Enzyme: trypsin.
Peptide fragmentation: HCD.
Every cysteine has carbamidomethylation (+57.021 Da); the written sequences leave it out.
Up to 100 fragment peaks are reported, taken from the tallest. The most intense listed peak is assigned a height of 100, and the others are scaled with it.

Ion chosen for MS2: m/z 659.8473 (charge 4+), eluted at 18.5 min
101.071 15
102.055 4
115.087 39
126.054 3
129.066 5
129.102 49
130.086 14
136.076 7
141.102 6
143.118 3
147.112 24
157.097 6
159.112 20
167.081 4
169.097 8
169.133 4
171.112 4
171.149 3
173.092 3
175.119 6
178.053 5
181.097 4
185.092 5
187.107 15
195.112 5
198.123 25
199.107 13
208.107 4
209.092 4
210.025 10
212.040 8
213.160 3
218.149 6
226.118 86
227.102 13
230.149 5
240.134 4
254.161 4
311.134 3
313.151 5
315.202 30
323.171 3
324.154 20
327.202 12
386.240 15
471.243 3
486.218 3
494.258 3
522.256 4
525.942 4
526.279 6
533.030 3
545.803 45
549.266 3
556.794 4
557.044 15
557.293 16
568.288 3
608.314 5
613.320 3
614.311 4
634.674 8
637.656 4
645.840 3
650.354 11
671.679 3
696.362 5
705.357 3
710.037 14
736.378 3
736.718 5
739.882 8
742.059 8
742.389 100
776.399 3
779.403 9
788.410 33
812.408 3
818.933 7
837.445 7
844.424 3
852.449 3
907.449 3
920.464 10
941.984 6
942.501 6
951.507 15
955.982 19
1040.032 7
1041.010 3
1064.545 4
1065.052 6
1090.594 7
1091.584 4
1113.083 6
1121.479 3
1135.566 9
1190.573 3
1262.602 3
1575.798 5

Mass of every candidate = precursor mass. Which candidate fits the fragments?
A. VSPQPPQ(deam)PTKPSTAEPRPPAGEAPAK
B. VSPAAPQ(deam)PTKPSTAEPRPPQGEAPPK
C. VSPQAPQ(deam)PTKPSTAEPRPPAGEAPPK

Candidate A: VSPQPPQ(deam)PTKPSTAEPRPPAGEAPAK. b and y ions matched: 21 for A, 6 for B and 7 for C.

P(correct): 0.95
Matched peaks:
imm. Q 101.07
imm. E 102.06
internal AG 129.07
y1-H2O 129.10
y1-NH3 130.09
y1 147.11
internal SP-CO 157.10
a2 159.11
internal SP-H2O 167.08
b2-H2O 169.10
internal PT-CO 171.11
internal TA 173.09
internal PT-H2O 181.10
internal SP 185.09
b2 187.11
internal PP 195.11
internal PQ-CO 198.12
internal PT 199.11
y2 218.15
internal PQ 226.12
internal PQ(deam) 227.10
internal TK 230.15
internal APA 240.13
internal PR 254.16
internal SPQ 313.15
y3 315.20
internal PQP 323.17
internal PPQ(deam) 324.15
internal PTK 327.20
y4 386.24
internal PSTAE 486.22
internal PPQ(deam)PT 522.26
y16³⁺ 525.94
y16³⁺ 13C 526.28
y11²⁺ 545.80
internal PQPPQ(deam) 549.27
y24⁴⁺ 613.32
y19³⁺ 634.67
y13²⁺ 645.84
internal PPQ(deam)PTK 650.35
y14²⁺ 696.36
y21³⁺ 710.04
y15²⁺ 739.88
y22³⁺ 742.39
y16-H2O²⁺ 779.40
y16²⁺ 788.41
y9 837.45
y17²⁺ 852.45
y19-H2O²⁺ 942.50
y19²⁺ 951.51
y21²⁺ 1064.55
y21²⁺ 13C 1065.05
y11 1090.59
y22²⁺ 1113.08
y16 1575.80